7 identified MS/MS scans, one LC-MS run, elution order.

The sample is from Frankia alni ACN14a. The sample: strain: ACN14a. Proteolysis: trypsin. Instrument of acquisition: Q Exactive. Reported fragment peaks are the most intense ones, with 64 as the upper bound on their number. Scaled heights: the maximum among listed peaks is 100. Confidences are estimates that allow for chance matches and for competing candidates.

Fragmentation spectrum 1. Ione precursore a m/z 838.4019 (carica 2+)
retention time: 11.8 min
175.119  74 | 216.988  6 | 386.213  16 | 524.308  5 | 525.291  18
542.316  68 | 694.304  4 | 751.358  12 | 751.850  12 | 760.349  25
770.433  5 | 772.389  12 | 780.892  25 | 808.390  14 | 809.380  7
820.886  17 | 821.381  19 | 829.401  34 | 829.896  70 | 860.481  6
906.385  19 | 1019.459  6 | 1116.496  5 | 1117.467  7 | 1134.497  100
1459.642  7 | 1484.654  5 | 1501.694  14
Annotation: 175.119 y1 +R, 542.316 y4 +PNR, 770.433 y6 +LD, 780.892 y14++, 694.304 b7, 906.385 b9 +PD, 1019.459 b10 +L, 1134.497 b11 +D, 1501.694 b14 +PNR, 751.358 b14++, 524.308 y4-H2O, 525.291 y4-NH3, 1116.496 b11-H2O, 1117.467 b11-NH3, 1484.654 b14-NH3, 829.401 p-H2O++, 829.896 p-NH3++
Potential peptides: {"DNGHGGRPDLDPNRR": "fairly high"}
Formula: C66H106N28O24
Matched intensity: 77%
Bonds covered: 6 of 14
Organism: Frankia alni
Precursor neutral mass: 1674.789 Da
Residues the ladder does not order: N2-R7, P8-D9, P12-R14

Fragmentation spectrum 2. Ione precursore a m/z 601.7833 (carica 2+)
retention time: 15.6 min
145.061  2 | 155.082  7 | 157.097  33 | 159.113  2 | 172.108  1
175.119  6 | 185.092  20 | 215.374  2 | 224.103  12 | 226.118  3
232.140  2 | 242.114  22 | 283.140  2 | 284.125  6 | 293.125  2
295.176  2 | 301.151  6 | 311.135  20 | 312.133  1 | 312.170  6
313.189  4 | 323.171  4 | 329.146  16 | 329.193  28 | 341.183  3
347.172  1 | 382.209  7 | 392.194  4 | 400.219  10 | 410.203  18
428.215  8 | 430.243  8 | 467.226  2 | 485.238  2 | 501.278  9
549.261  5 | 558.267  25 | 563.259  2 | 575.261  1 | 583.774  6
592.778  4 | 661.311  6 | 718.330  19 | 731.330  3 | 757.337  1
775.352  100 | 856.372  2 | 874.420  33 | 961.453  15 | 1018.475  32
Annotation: 175.119 y1 +R, 232.140 y2 +G, 329.193 y3 +P, 430.243 y4 +T, 501.278 y5 +A, 661.311 y6 +C[Carbamidomethyl], 718.330 y7 +G, 775.352 y8 +G, 874.420 y9 +V, 961.453 y10 +S, 1018.475 y11 +G, 558.267 y12++ +P, 185.092 b2 +SP, 242.114 b3 +G, 329.146 b4 +S, 428.215 b5 +V, 485.238 b6 +G, 312.170 y3-NH3, 757.337 y8-H2O, 549.261 y12-H2O++, 224.103 b3-H2O, 311.135 b4-H2O, 410.203 b5-H2O, 467.226 b6-H2O, 157.097 a2, 301.151 a4, 400.219 a5, 592.778 p-H2O++, 145.061 int. GS, 155.082 int. PG, 341.183 int. PGSV
Potential peptides: {"SPGSVGGC[Carbamidomethyl]ATPGR": "high"}
Formula: C47H79N17O18S
Matched intensity: 90%
Bonds covered: 12 of 12
Organism: Frankia alni
Precursor neutral mass: 1201.552 Da
Residues the ladder does not order: none

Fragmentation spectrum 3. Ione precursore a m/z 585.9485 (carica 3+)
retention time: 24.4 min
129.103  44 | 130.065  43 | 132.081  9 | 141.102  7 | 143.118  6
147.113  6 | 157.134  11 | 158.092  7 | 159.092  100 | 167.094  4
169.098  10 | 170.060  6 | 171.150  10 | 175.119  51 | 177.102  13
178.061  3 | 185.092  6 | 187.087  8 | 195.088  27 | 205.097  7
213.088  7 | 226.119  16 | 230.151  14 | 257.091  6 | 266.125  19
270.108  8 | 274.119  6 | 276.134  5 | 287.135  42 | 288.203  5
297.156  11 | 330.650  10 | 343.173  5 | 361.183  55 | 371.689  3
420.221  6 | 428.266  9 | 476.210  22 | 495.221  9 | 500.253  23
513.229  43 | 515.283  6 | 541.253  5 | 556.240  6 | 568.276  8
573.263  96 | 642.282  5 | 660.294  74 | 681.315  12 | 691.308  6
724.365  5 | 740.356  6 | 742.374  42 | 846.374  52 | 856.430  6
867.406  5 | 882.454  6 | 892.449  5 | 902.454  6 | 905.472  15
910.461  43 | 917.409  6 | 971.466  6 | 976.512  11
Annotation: 175.119 y1 +R, 361.183 y3 +GE, 476.210 y4 +D, 573.263 y5 +P, 287.135 y5++, 660.294 y6 +S, 330.650 y6++, 846.374 y7 +W, 917.409 y8 +A, 230.151 b2 +TK, 742.374 b7, 371.689 b7++, 420.221 b8++ +P, 910.461 b9 +A, 158.092 y1-NH3, 343.173 y3-H2O, 556.240 y5-NH3, 642.282 y6-H2O, 724.365 b7-H2O, 892.449 b9-H2O, 141.102 int. PA-CO, 169.098 int. PA, 185.092 int. SP, 213.088 int. DP, 226.119 int. PQ, 270.108 int. PDG, 274.119 int. WS, 297.156 int. PQA, 513.229 int. PQATD, 159.092 imm(W)
Potential peptides: {"TKPQATDPAWSPDGER": "high"}
Formula: C75H114N22O27
Matched intensity: 67%
Bonds covered: 9 of 15
Organism: Frankia alni
Precursor neutral mass: 1754.824 Da
Residues the ladder does not order: T1-K2, P3-D7, G14-E15

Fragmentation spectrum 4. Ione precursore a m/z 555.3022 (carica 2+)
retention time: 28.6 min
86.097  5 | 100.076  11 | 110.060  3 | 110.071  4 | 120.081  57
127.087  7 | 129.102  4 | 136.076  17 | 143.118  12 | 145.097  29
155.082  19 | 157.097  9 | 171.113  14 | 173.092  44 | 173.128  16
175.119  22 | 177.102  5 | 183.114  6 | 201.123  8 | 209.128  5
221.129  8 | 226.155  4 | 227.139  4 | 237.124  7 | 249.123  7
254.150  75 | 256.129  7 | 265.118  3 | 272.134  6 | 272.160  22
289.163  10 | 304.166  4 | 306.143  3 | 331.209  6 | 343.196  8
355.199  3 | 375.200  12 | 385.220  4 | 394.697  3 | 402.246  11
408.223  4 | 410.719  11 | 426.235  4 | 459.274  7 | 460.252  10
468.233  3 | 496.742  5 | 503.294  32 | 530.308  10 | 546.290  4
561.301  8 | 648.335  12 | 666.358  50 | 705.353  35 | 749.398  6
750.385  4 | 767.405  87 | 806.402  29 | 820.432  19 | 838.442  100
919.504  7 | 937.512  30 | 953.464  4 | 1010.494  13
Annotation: 175.119 y1 +R, 289.163 y2 +N, 402.246 y3 +I, 503.294 y4 +T, 666.358 y5 +Y, 767.405 y6 +T, 838.442 y7 +A, 937.512 y8 +V, 173.092 b2 +AT, 272.160 b3 +V, 343.196 b4 +A, 272.134 y2-NH3, 385.220 y3-NH3, 749.398 y6-H2O, 750.385 y6-NH3, 375.200 y6-H2O++, 820.432 y7-H2O, 410.719 y7-H2O++, 919.504 y8-H2O, 460.252 y8-H2O++, 155.082 b2-H2O, 254.150 b3-H2O, 426.235 b5-H2O, 145.097 a2, 143.118 int. VA-CO, 171.113 int. VA, 173.128 int. TV-CO, 183.114 int. TV-H2O, 201.123 int. TV, 237.124 int. TY-CO, 265.118 int. TY, 86.097 imm(L/I), 136.076 imm(Y)
Potential peptides: {"ATVATYTINR": "high"}
Formula: C48H80N14O16
Matched intensity: 71%
Bonds covered: 8 of 9
Organism: Frankia alni
Precursor neutral mass: 1108.590 Da
Residues the ladder does not order: A1-T2

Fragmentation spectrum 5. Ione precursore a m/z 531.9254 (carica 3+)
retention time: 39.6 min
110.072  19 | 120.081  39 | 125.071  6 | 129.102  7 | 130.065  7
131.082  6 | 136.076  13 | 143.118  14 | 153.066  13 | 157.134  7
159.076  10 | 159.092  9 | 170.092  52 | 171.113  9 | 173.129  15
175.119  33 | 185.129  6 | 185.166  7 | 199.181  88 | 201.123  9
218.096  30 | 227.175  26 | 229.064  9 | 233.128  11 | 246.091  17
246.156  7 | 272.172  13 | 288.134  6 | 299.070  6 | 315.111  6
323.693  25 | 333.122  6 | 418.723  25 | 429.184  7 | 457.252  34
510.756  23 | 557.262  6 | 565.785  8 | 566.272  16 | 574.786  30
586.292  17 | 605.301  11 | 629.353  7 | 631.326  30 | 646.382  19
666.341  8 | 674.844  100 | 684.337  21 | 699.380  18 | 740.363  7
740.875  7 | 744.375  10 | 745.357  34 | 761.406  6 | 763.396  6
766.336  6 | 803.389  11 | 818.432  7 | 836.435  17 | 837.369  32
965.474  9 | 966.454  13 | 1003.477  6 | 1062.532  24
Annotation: 175.119 y1 +R, 272.172 y2 +P, 646.382 y5 +FAR, 323.693 y5++, 761.406 y6 +D, 510.756 y8++ +C[Carbamidomethyl]V, 574.786 y9++ +Q, 631.326 y10++ +L, 674.844 y11++ +S, 740.363 y12++ +M, 246.091 b2 +NM, 333.122 b3 +S, 629.353 y5-NH3, 744.375 y6-NH3, 1003.477 y8-NH3, 565.785 y9-H2O++, 566.272 y9-NH3++, 229.064 b2-NH3, 315.111 b3-H2O, 429.184 b4-NH3, 218.096 a2, 173.129 int. SL-CO, 201.123 int. SL, 120.081 imm(F)
Potential peptides: {"NMSLQC[Carbamidomethyl]VDFARPR": "high"}
Formula: C66H108N22O20S2
Matched intensity: 42%
Bonds covered: 9 of 12
Organism: Frankia alni
Precursor neutral mass: 1592.754 Da
Residues the ladder does not order: C6-V7, F9-R11
Apparently also in the isolation window: IIASFPEHLEPGQR (3+), giving 227.175 b2, 457.252 y4, 586.292 y5, 699.380 y6, 836.435 y7, 965.474 y8, 1062.532 y9

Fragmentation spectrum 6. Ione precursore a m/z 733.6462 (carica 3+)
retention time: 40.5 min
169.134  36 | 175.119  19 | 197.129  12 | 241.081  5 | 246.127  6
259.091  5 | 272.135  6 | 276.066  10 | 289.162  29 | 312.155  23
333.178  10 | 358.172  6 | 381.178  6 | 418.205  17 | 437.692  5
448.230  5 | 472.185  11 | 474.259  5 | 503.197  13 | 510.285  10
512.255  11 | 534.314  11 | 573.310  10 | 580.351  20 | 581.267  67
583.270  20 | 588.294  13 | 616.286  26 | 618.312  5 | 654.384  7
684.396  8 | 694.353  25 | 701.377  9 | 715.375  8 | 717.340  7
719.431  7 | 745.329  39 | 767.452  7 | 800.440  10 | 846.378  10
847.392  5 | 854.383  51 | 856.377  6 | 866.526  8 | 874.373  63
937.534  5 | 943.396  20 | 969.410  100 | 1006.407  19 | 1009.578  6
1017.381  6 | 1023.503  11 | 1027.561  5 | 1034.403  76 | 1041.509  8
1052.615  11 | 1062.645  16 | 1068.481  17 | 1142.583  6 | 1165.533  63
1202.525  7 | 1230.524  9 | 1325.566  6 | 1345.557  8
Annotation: 175.119 y1 +R, 289.162 y3 +GG, 418.205 y4 +E, 581.267 y5 +Y, 694.353 y6 +I, 854.383 y7 +C[Carbamidomethyl], 969.410 y8 +D, 1068.481 y9 +V, 1165.533 y10 +P, 583.270 y10++, 1325.566 y11 +C[Carbamidomethyl], 272.135 b2 +DR, 616.286 b5 +AC[Carbamidomethyl]I, 745.329 b6 +E, 874.373 b7 +E, 437.692 b7++, 1034.403 b8 +C[Carbamidomethyl], 1230.524 b10 +PV, 1345.557 b11 +D, 1017.381 b8-NH3, 588.294 a5, 717.340 a6, 846.378 a7, 1006.407 a8, 1202.525 a10, 169.134 int. PV-CO, 197.129 int. PV, 241.081 int. EE-H2O, 259.091 int. EE, 276.066 int. DC[Carbamidomethyl], 312.155 int. PVD, 472.185 int. C[Carbamidomethyl]PVD
Potential peptides: {"DRAC[Carbamidomethyl]IEEC[Carbamidomethyl]PVDC[Carbamidomethyl]IYEGGR": "high"}
Formula: C88H139N27O33S3
Matched intensity: 74%
Bonds covered: 13 of 17
Organism: Frankia alni
Precursor neutral mass: 2197.917 Da
Residues the ladder does not order: D1-R2, A3-I5

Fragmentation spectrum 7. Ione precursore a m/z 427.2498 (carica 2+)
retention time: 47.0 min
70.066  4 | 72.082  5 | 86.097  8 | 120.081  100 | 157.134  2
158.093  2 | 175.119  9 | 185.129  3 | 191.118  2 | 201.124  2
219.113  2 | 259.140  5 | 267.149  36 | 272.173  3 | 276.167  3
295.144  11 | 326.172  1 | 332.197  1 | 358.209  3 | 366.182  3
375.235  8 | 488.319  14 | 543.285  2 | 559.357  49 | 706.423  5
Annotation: 175.119 y1 +R, 276.167 y2 +T, 375.235 y3 +V, 488.319 y4 +L, 559.357 y5 +A, 706.423 y6 +F, 295.144 b2 +FF, 366.182 b3 +A, 158.093 y1-NH3, 259.140 y2-NH3, 358.209 y3-NH3, 267.149 a2, 157.134 int. AL-CO, 185.129 int. AL, 191.118 int. FA-CO, 201.124 int. VT, 219.113 int. FA, 332.197 int. FAL, 72.082 imm(V), 86.097 imm(L/I), 120.081 imm(F)
Potential peptides: {"FFALVTR": "high"}
Formula: C42H64N10O9
Matched intensity: 96%
Bonds covered: 6 of 6
Organism: Frankia alni
Precursor neutral mass: 852.485 Da
Residues the ladder does not order: none